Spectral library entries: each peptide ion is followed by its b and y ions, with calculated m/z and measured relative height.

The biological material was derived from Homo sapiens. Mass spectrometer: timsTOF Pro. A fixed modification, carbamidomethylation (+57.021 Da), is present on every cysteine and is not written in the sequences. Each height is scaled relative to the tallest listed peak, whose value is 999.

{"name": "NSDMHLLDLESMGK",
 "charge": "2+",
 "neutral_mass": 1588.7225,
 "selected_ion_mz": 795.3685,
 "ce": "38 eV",
 "peak_list": [[204.13, 385, "y2"], [317.11, 989, "b3"], [335.17, 270, "y3"], [422.21, 416, "y4"], [448.15, 759, "b4"], [551.25, 448, "y5"], [585.21, 583, "b5"], [664.33, 520, "y6"], [698.29, 999, "b6"], [779.36, 437, "y7"], [811.38, 593, "b7"], [892.44, 822, "y8"], [926.40, 520, "b8"], [1005.53, 219, "y9"], [1039.49, 614, "b9"], [1142.59, 510, "y10"], [1255.56, 375, "b11"]]}

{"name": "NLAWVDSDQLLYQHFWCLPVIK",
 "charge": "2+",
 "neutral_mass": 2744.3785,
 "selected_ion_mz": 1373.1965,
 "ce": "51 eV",
 "peak_list": [[299.17, 196, "b3"], [456.32, 450, "y4"], [485.25, 470, "b4"], [569.40, 529, "y5"], [584.32, 588, "b5"], [729.43, 999, "y6"], [901.41, 196, "b8"], [915.51, 764, "y7"], [1490.76, 411, "y11"]]}

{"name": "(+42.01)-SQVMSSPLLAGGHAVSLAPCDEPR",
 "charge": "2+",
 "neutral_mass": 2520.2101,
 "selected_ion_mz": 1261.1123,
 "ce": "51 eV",
 "peak_list": [[272.17, 999, "y2"], [357.18, 465, "b3"], [488.22, 637, "b4"], [575.25, 758, "b5"], [662.28, 362, "b6"], [773.32, 879, "y6"], [844.36, 379, "y7"], [957.45, 879, "y8"], [985.50, 586, "b9"], [1044.48, 964, "y9"], [1307.64, 603, "b13"]]}

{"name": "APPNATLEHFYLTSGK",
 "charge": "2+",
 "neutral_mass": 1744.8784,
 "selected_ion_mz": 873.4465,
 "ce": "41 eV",
 "peak_list": [[204.13, 483, "y2"], [266.15, 118, "b3"], [291.17, 548, "y3"], [380.19, 569, "b4"], [392.21, 999, "y4"], [451.23, 107, "b5"], [505.30, 236, "y5"], [552.28, 236, "b6"], [665.36, 150, "b7"], [668.36, 440, "y6"], [794.40, 859, "b8"], [815.43, 537, "y7"], [931.46, 311, "b9"], [952.49, 430, "y8"], [1078.53, 129, "b10"], [1081.53, 398, "y9"], [1194.62, 140, "y10"], [1241.59, 462, "b11"], [1295.66, 279, "y11"], [1354.68, 483, "b12"], [1366.70, 215, "y12"], [1577.80, 107, "y14"], [1599.78, 408, "b15"]]}

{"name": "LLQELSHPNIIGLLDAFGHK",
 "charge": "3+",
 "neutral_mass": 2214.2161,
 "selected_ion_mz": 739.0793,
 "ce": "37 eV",
 "peak_list": [[227.18, 321, "b2"], [284.17, 999, "y2"], [341.19, 518, "y3"], [394.21, 591, "y7++"], [411.23, 671, "b7++"], [484.28, 430, "b4"], [488.26, 306, "y4"], [516.78, 642, "b9++"], [559.30, 241, "y5"], [573.32, 306, "b10++"], [597.36, 314, "b5"], [658.37, 438, "b12++"], [674.33, 744, "y6"], [684.39, 153, "b6"], [697.89, 299, "y13++"], [766.42, 510, "y14++"], [787.41, 510, "y7"], [809.94, 387, "y15++"], [821.45, 649, "b7"], [864.49, 175, "b16++"], [866.48, 452, "y16++"], [900.49, 335, "y8"], [931.00, 401, "y17++"], [957.52, 379, "y9"], [995.03, 423, "y18++"], [1032.55, 211, "b9"], [1035.06, 357, "b19++"], [1051.57, 554, "y19++"], [1070.60, 292, "y10"], [1145.63, 175, "b10"], [1315.74, 153, "b12"]]}

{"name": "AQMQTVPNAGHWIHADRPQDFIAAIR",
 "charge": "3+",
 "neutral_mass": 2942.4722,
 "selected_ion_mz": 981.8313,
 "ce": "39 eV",
 "peak_list": [[459.20, 351, "b4"], [560.25, 135, "b5"], [659.32, 756, "b6"], [661.31, 149, "b12++"], [690.43, 500, "y6"], [756.37, 283, "b7"], [786.38, 189, "b14++"], [879.41, 500, "b16++"], [998.47, 135, "b10"], [1002.02, 419, "y17++"], [1094.56, 999, "y19++"], [1127.53, 310, "b20++"], [1143.09, 554, "y20++"], [1192.62, 297, "y21++"], [1372.73, 526, "y12"]]}

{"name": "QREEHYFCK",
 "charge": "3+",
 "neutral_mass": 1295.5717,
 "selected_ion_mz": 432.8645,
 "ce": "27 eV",
 "peak_list": [[307.14, 765, "y2"], [309.14, 468, "y4++"], [340.66, 744, "b5++"], [377.67, 999, "y5++"], [414.21, 521, "b3"], [454.21, 531, "y3"], [543.25, 914, "b4"], [584.76, 617, "y8++"], [617.28, 276, "y4"], [680.31, 680, "b5"], [843.37, 244, "b6"]]}

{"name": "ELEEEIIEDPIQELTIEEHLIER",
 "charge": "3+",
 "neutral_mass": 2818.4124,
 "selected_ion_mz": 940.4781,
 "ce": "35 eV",
 "peak_list": [[243.13, 583, "b2"], [372.18, 350, "b3"], [501.22, 425, "b4"], [530.33, 100, "y4"], [630.26, 466, "b5"], [667.39, 175, "y5"], [691.37, 441, "y11++"], [743.35, 500, "b6"], [796.43, 266, "y6"], [856.43, 216, "b7"], [860.47, 350, "y14++"], [917.98, 341, "y15++"], [925.47, 117, "y7"], [982.50, 999, "y16++"], [985.47, 83, "b8"], [1038.56, 500, "y8"], [1039.04, 799, "y17++"], [1095.59, 591, "y18++"], [1100.50, 92, "b9"], [1139.61, 475, "y9"], [1160.11, 541, "y19++"], [1197.55, 558, "b10"], [1224.63, 83, "y20++"], [1252.69, 175, "y10"], [1289.15, 175, "y21++"], [1438.69, 216, "b12"]]}

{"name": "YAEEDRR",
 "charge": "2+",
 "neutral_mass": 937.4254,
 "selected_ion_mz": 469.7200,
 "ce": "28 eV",
 "peak_list": [[235.11, 238, "b2"], [331.22, 999, "y2"], [364.15, 414, "b3"], [446.25, 261, "y3"], [575.29, 522, "y4"], [608.22, 272, "b5"], [704.33, 301, "y5"], [764.32, 312, "b6"], [775.37, 556, "y6"]]}